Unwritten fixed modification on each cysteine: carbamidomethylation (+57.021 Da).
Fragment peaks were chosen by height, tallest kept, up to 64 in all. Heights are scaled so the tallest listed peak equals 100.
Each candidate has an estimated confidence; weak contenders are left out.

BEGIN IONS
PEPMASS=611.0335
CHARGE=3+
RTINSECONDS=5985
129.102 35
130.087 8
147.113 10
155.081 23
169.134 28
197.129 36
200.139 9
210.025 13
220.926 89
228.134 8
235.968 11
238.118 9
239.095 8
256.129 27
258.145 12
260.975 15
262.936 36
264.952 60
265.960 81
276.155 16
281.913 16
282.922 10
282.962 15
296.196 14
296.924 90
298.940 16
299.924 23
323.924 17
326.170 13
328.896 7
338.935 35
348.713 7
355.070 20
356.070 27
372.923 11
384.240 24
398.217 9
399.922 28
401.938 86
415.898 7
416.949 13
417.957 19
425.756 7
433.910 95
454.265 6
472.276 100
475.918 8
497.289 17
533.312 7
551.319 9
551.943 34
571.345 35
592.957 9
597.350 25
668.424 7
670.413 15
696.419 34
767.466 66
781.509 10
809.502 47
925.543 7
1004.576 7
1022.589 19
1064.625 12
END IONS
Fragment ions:
- y1-H2O, 129.102
- y1-NH3, 130.087
- y1, 147.113
- b2, 200.139
- PGT-H2O internal, 238.118
- PGT internal, 256.129
- y2-H2O, 258.145
- y2, 276.155
- b3-NH3, 296.196
- PVE internal, 326.170
- b6^2, 348.713
- y7^2, 384.240
- LFH internal, 398.217
- y8-H2O^2, 425.756
- y4-H2O, 454.265
- y4, 472.276
- LFHV internal, 497.289
- PGTPVV internal, 551.319
- y5, 571.345
- b5, 597.350
- a6, 668.424
- y6, 670.413
- b6, 696.419
- y7, 767.466
- a7, 781.509
- b7, 809.502
- y9, 925.543
- y10-H2O, 1004.576
- y10, 1022.589
- b10, 1064.625
Potential peptides: {"AKLFHVIPGTPVVPVEK": "firm, 99%"}
Precursor error: +1.1 ppm; Matched intensity: 38%; Cleavages seen: 11 of 16; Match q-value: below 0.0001; Protein: Uncharacterized protein (LtaPh_1311000, A0A640KBD2); Precursor neutral mass: 1830.079 Da; Residues whose order the peaks leave open: A1-K2, L3-H5, G9-T10, P14-V15

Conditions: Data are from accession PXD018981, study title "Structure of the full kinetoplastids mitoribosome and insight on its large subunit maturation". Species listed for the study: Leishmania tarentolae and Trypanosoma cruzi cruzi. Digested with trypsin. What were the spectra measured on? Q Exactive.